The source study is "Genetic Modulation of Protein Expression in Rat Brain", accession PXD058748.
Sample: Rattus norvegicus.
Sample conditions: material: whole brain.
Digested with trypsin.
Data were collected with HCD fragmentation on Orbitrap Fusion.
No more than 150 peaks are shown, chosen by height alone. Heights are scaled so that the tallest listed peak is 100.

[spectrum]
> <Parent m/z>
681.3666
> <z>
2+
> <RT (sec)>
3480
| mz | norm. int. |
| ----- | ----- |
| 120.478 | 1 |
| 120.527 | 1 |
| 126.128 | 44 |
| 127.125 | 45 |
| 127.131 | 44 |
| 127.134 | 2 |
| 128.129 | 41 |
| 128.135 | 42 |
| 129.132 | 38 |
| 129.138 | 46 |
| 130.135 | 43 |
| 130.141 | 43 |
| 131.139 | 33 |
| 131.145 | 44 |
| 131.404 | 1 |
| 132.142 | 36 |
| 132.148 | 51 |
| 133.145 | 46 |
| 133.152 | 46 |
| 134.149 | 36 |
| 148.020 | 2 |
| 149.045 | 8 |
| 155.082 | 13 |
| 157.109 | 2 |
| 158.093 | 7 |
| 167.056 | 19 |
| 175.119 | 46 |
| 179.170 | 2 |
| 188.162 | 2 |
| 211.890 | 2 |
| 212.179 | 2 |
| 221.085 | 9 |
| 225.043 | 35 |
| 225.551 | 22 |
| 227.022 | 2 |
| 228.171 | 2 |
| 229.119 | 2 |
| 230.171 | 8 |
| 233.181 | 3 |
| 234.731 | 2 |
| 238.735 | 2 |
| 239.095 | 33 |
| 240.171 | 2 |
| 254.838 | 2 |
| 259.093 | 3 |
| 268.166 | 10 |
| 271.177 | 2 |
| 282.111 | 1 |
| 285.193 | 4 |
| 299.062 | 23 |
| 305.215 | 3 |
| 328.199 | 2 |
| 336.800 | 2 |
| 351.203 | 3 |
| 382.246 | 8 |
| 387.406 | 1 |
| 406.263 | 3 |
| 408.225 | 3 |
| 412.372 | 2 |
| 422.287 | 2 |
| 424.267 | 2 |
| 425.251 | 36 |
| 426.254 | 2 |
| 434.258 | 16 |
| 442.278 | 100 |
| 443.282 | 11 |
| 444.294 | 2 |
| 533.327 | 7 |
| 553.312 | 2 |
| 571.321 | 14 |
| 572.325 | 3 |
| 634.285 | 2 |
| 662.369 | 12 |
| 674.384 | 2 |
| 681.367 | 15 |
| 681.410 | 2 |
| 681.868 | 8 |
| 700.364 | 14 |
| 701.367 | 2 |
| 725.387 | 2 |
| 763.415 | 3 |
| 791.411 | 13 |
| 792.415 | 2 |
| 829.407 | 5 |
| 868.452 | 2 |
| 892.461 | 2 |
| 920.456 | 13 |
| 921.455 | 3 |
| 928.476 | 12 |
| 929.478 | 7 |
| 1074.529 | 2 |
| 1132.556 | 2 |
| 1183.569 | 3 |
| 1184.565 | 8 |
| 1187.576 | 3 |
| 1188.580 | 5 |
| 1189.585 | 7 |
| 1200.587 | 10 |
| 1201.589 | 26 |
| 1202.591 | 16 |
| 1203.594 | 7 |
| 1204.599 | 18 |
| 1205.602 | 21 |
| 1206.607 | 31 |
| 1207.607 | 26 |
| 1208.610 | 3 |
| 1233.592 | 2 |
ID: (+304.21)-EVEEEPGLR, probability 99%
PTMs: a TMTpro tag on the N-terminus
Elemental formula: C52[13C]7H97N13[15N]2O21
Calculated monoisotopic mass: 1360.7159 Da
Precursor mass error: +2.0 ppm
Intensity explained: 73%
Backbone bonds with an ion: 7 of 8
Protein: Hypoxia up-regulated protein 1 (Hyou1, Q63617)
Position in protein: 452-460
Taxon: Rattus norvegicus
Observed mass: 1360.719 Da
Residues the ladder does not order: P6-G7
Matched peaks: 126.13 -> reporter, 127.13 -> reporter, 127.13 -> reporter, 127.13 -> reporter, 128.13 -> reporter, 128.14 -> reporter, 129.13 -> reporter, 129.14 -> reporter, 130.14 -> reporter, 130.14 -> reporter, 131.14 -> reporter, 131.15 -> reporter, 132.14 -> reporter, 132.15 -> reporter, 133.15 -> reporter, 133.15 -> reporter, 134.15 -> reporter, 155.08 -> int(PG), 157.11 -> y1-H2O, 158.09 -> y1-NH3, 175.12 -> y1, 229.12 -> int(VE), 259.09 -> int(EE), 268.17 -> int(PGL), 271.18 -> y2-NH3, 305.22 -> cleaved tag, 328.20 -> y3-NH3, 406.26 -> a1, 424.27 -> y4-H2O, 425.25 -> y4-NH3, 426.25 -> y4-NH3 iso1, 434.26 -> b1, 442.28 -> y4, 443.28 -> y4 iso1, 533.33 -> b2, 553.31 -> y5-H2O, 571.32 -> y5, 572.33 -> y5 iso1, 662.37 -> b3, 681.37 -> parent 2+, 681.87 -> parent 2+ iso1, 700.36 -> y6, 701.37 -> y6 iso1, 763.42 -> a4, 791.41 -> b4, 792.42 -> b4 iso1, 829.41 -> y7, 892.46 -> a5, 920.46 -> b5, 921.46 -> b5 iso1, 928.48 -> y8, 929.48 -> y8 iso1, 1074.53 -> b7